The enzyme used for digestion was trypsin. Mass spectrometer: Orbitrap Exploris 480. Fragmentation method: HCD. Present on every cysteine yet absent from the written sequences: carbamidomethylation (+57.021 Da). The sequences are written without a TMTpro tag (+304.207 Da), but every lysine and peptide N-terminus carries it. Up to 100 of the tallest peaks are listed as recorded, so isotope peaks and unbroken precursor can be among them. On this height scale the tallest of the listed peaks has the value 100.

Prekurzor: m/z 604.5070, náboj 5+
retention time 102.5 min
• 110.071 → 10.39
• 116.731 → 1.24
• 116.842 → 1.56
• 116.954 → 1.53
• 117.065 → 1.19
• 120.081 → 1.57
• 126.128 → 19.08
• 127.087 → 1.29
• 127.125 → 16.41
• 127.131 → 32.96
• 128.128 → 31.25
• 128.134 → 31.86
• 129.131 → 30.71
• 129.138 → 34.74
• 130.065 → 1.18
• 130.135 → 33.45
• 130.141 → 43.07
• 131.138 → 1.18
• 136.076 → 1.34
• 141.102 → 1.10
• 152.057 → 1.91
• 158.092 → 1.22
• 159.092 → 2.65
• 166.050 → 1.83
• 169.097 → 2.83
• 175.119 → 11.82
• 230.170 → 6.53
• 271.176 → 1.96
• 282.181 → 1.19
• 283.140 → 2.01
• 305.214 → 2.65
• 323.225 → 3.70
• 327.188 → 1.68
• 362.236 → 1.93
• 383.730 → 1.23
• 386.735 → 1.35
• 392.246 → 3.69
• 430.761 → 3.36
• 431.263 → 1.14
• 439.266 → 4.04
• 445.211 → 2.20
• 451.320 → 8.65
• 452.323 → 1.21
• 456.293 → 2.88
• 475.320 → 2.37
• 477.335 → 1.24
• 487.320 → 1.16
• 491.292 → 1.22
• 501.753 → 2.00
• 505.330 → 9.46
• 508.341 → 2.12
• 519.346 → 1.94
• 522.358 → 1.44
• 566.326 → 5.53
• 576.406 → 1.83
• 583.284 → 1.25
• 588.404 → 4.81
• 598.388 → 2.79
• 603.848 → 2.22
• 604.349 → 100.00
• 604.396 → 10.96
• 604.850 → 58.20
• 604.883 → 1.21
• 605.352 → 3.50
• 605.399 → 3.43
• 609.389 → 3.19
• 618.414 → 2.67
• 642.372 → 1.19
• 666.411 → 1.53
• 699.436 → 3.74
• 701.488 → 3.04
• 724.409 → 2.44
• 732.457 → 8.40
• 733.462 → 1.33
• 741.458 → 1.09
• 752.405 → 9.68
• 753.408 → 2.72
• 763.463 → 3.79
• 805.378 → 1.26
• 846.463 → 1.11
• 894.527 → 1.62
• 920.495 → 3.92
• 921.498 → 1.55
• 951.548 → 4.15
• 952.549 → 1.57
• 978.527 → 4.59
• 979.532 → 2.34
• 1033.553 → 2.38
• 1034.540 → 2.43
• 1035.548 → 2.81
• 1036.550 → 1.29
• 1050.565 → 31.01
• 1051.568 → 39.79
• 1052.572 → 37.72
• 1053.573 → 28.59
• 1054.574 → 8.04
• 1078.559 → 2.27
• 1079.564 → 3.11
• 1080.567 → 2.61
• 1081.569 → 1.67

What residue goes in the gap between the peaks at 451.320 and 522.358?
The separation is 71.038, consistent with alanine (A) at residue mass 71.037.

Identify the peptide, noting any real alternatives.
TEGCHIYLSEDALDCEIVSAK
Certainty: 0.99

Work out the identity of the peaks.
451.320: y1
522.358: y2
609.389: y3
445.211: b5 2+
501.753: b6 2+
583.284: b7 2+
805.378: b11 2+
505.330: y2-NH3
110.071: immonium H
136.076: immonium Y
305.214: tag ion
126.128: reporter ion
127.125: reporter ion
127.131: reporter ion
128.128: reporter ion
128.134: reporter ion
129.131: reporter ion
129.138: reporter ion
130.135: reporter ion
130.141: reporter ion
131.138: reporter ion
452.323: y1 13C
Another precursor seems to contribute: GGFWPALR, charge 2, m/z 604.35; its peaks: y1 175.119, y4 456.293, b3 566.326, y5 642.372, b4 752.405, y7 846.463, b6 920.495